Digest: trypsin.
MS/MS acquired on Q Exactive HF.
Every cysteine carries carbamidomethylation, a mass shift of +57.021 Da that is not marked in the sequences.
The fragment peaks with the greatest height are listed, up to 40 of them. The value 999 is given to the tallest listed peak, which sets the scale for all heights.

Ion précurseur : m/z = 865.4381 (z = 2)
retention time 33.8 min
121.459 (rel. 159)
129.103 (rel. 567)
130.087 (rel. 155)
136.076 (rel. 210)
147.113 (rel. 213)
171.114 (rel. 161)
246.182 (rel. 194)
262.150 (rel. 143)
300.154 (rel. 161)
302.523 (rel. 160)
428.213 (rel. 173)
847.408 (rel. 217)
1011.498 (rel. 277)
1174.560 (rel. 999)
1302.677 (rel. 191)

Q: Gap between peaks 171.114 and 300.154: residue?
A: Gap of 129.040 observed, consistent with residue mass 129.043 for glutamate (E).

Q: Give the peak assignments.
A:
y1 +K: 147.113
y2 +V: 246.182
y9: 1011.498
y10 +Y: 1174.560
y11 +K: 1302.677
b2 +LG: 171.114
b3 +E: 300.154
b4 +Q: 428.213
y1-H2O: 129.103
y1-NH3: 130.087
immonium Y: 136.076

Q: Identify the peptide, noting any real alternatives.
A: LGEQKYEDVYASTVK
Chance of being right: 0.99

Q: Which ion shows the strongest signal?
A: m/z 1174.560 is y10: the last 10 residues (YEDVYASTVK), charge 1+.